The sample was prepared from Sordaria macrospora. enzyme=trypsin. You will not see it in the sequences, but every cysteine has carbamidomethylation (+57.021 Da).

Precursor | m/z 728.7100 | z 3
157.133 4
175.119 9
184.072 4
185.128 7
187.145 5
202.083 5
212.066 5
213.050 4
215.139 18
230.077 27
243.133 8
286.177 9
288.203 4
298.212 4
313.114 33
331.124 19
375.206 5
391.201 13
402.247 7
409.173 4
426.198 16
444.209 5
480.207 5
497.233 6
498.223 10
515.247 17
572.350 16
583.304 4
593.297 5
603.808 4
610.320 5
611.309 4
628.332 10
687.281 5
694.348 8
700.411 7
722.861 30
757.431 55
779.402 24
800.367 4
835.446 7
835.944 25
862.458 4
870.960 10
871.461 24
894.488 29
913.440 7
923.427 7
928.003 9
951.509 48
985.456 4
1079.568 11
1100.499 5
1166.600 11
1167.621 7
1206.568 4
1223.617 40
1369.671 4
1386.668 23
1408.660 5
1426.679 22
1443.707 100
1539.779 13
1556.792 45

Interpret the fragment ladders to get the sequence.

Neutral mass 2183.108 Da (precursor m/z 728.7100, 3+).

y ions, from the C-terminus, starting at water plus a proton (19.018):
y1 175.119: +156.101 = R
y2 288.203: +113.084 = L/I
y3 402.247: +114.044 = N
y5 572.350: +170.103 = a gap that may be A + V, or G + L/I (this step gives no order)
y6 700.411: +128.061 = Q
y7 757.431: +57.020 = G
y8 894.488: +137.057 = H
y9 951.509: +57.021 = G
y10 1079.568: +128.059 = Q
y11 1166.600: +87.032 = S
y12 1223.617: +57.017 = G
y14 1443.707: +220.090 = a gap that may be G + Y (this step gives no order)
y15 1556.792: +113.085 = L/I
Going from the last y ion to the whole peptide (MH+): 627.32 = a stretch that the mass alone does not identify

Series: b; read from: N-terminus; start: a proton (1.007):
b2 230.077: +229.070 = a gap that may be D + N (this step gives no order)
b3 331.124: +101.047 = T
b4 444.209: +113.085 = L/I
b5 515.247: +71.038 = A
b6 628.332: +113.085 = L/I

The steps fix <gap 229.070>TLALL<gap 220.090>GSQGHGQ<gap 170.103>NLR, where a mass stands for residues that they leave open. I and L are not distinguished.

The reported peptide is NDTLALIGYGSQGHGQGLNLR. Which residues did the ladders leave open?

229.070: ND, 229.070 by calculation
220.090: GY, 220.085 by calculation
170.103: GL, 170.106 by calculation
Calculated mass 2183.108 Da; observed 2183.108 Da.

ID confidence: 99%
Peak labels:
157.133	int. LA-28
175.119	y1
185.128	int. LA
187.145	int. TL-28
202.083	a2
212.066	b2-18
213.050	b2-17
215.139	int. TL
230.077	b2
286.177	int. TLA
288.203	y2
298.212	int. LAL
313.114	b3-18
331.124	b3
402.247	y3
426.198	b4-18
444.209	b4
497.233	b5-18
498.223	b5-17
515.247	b5
572.350	y5
610.320	b6-18
611.309	b6-17
628.332	b6
700.411	y6
757.431	y7
835.446	y16(2+)
870.960	y17(2+)
894.488	y8
951.509	y9
1079.568	y10
1166.600	y11
1223.617	y12
1369.671	y13-17
1426.679	y14-17
1443.707	y14
1556.792	y15